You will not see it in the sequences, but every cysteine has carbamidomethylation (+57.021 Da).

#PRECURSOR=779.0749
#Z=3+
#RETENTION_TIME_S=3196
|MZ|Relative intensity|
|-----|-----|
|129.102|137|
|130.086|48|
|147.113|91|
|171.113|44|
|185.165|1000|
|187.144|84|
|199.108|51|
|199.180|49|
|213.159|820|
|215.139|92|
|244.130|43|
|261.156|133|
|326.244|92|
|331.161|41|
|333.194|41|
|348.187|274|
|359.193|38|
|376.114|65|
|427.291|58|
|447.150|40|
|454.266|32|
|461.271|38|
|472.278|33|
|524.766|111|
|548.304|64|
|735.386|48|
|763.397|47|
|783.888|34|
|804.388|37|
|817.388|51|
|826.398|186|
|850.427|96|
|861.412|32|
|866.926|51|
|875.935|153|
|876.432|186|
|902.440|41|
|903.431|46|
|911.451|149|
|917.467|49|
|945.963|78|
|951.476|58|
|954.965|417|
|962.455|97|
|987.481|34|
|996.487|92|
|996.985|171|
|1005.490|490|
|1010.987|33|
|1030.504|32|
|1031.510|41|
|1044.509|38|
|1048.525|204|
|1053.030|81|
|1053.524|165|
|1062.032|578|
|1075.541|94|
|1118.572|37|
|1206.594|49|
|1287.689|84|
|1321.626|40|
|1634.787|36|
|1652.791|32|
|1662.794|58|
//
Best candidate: VIITSAVSSRDGTPTSTNSISNK
Reliability: almost certain, 99%
Error: +0.1 ppm
Explained intensity: 88%
Cleavages seen: 18 of 22
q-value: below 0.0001
Species: Trichoplusia ni
Measured neutral mass: 2334.203 Da
Ions assigned: y1-18 at 129.102, y1-17 at 130.086, y1 at 147.113, int AV at 171.113, a2 at 185.165, int IT-28 at 187.144, int TP at 199.108, b2 at 213.159, int IT at 215.139, y2-17 at 244.130, y2 at 261.156, b3 at 326.244, y3-17 at 331.161, y3 at 348.187, int TSAV at 359.193, b4 at 427.291, y4 at 461.271, y10^2+ at 524.766, y5 at 548.304, y7 at 763.397, y16-18^2+ at 817.388, y16^2+ at 826.398, y8 at 850.427, y17-18^2+ at 866.926, y17^2+ at 875.935, y17^2+ isotope at 876.432, y18-18^2+ at 902.440, y18^2+ at 911.451, y19-18^2+ at 945.963, y9 at 951.476, y19^2+ at 954.965, y20-18^2+ at 996.487, y20-17^2+ at 996.985, y20^2+ at 1005.490, y10-17 at 1031.510, y10 at 1048.525, y21-18^2+ at 1053.030, y21-17^2+ at 1053.524, y21^2+ at 1062.032, y22^2+ at 1118.572, y12 at 1206.594, b13 at 1287.689, y13 at 1321.626

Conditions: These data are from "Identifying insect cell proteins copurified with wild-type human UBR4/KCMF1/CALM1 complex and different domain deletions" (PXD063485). Taxon: Trichoplusia ni. The enzyme used for digestion was trypsin. Instrument used: Orbitrap Exploris 480. Fragmentation used: HCD.